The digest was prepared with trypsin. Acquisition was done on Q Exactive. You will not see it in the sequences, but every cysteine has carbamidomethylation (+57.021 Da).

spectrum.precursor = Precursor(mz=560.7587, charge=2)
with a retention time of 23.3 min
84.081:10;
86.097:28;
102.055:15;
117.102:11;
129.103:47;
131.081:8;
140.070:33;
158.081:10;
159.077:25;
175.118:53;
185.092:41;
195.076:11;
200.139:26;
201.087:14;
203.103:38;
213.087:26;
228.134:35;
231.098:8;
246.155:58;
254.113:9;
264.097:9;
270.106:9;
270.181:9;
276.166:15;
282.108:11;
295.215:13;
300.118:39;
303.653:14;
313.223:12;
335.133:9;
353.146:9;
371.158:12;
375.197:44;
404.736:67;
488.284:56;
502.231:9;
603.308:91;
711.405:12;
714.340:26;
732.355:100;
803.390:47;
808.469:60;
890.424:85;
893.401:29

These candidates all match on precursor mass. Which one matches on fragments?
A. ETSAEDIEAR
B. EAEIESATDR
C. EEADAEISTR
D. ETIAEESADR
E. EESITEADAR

Chosen: A (ETSAEDIEAR). Matched fragment ions of the b and y series: 9 for A, 2 for B, 2 for C, 3 for D and 2 for E.

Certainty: 99%
Peak annotations:
- 86.097: L/I immonium
- 102.055: a1
- 131.081: internal SA-28
- 159.077: internal SA
- 175.118: y1
- 201.087: internal AE
- 203.103: a2
- 213.087: b2-18
- 231.098: b2
- 246.155: y2
- 300.118: b3-18
- 371.158: b4-18
- 375.197: y3
- 488.284: y4
- 603.308: y5
- 714.340: y6-18
- 732.355: y6
- 803.390: y7
- 890.424: y8